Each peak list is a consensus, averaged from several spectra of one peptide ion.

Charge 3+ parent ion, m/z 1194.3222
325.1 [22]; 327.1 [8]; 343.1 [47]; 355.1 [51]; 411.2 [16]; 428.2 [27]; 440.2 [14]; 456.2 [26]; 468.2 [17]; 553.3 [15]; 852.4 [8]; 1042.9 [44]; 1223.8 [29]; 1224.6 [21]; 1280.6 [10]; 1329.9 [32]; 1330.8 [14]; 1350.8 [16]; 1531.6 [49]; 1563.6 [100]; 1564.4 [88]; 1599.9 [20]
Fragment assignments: y7 = 852.4, y12 = 1350.8, y22^2 = 1223.8, y24^2 = 1329.9, y29^2 = 1563.6, y29^3 = 1042.9, b5 = 456.2, b6 = 553.3, b31^2 = 1599.9, a5 = 428.2
Candidates, best first:
1. LTGLAPADAILVASSILHM[+15.9949]LNLANLAEEVQIAHR, toss-up

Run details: This sample is of Zea mays origin. Fragment ions were generated by HCD. MS2 resolution: low (0.5 m/z tolerance).